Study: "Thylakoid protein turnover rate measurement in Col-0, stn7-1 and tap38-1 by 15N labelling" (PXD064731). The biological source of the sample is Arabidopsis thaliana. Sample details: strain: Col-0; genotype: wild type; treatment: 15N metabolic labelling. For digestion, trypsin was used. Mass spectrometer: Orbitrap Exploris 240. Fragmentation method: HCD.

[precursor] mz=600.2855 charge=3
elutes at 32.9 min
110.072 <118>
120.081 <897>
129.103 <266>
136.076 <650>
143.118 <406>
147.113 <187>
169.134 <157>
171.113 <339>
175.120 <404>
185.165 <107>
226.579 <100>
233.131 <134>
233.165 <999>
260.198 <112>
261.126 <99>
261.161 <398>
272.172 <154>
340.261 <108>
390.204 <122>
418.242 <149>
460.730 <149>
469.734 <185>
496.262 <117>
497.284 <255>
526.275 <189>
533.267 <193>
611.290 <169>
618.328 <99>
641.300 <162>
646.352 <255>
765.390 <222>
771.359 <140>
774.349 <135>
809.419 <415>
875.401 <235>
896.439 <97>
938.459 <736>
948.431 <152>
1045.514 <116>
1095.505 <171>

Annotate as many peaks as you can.
y1 at 175.120, y9 at 1095.505, y10^2 at 641.300, y12^2 at 771.359, b2 at 171.113, a2 at 143.118, internal PY-28 at 233.131, internal PY at 261.126, Imm-F at 120.081, Imm-Y at 136.076

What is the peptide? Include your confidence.
VASPYWFSEDKDQAR - very high, 99%
Probably co-isolated: ESYDM(ox)LGITYDSHPR/3 at m/z 600.60, with y2 at 272.172, y4 at 496.262, y5 at 611.290, y7 at 875.401, y9 at 1045.514